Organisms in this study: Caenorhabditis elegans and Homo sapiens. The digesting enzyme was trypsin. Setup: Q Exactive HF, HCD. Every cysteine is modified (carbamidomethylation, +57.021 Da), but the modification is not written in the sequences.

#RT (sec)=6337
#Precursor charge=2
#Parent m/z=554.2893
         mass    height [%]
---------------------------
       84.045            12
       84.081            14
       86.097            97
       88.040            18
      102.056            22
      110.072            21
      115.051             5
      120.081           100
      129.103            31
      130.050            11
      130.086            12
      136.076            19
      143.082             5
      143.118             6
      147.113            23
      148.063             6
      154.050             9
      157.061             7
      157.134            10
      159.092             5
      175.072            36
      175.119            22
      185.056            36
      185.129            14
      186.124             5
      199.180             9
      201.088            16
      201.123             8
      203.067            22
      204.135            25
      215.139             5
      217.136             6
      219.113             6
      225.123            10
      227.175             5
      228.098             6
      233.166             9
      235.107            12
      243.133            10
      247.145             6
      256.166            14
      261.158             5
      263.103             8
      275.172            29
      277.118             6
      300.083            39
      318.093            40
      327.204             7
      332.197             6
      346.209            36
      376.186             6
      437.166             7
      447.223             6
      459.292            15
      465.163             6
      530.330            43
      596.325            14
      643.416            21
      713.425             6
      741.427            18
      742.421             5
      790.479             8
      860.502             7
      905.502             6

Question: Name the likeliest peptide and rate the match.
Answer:
  DSDFIAIAAGK, probability 99%

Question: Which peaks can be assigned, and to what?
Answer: 120.081: immonium F, 86.097: immonium L/I, 530.330: y6, 318.093: b3, 300.083: b3-H2O, 346.209: y4, 175.072: a2, 185.056: b2-H2O, 129.103: y1-H2O, 275.172: y3, 204.135: y2, 147.113: y1, 203.067: b2, 643.416: y7, 88.040: a1, 459.292: y5, 84.081: immonium K-NH3, 256.166: int AIA, 185.129: int IA, 235.107: int DF-CO, 130.086: y1-NH3, 157.134: int IA-CO, 233.166: int FI-CO, 790.479: y8, 263.103: int DF, 437.166: a4, 327.204: int AIAA, 465.163: b4, 447.223: int DFIA, 332.197: int FIA, 376.186: int DFI, 905.502: y9, 261.158: int FI, 143.082: int AA, 186.124: y2-H2O

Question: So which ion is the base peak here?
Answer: What appears at m/z 120.081 is immonium F, namely the immonium ion of phenylalanine.

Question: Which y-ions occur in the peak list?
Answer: y1, y2, y3, y4, y5, y6, y7, y8 and y9.

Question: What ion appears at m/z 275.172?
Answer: mz=275.172; ion=y3; description=the last 3 residues (AGK), charge 1+

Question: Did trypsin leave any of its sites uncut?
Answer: No missed sites.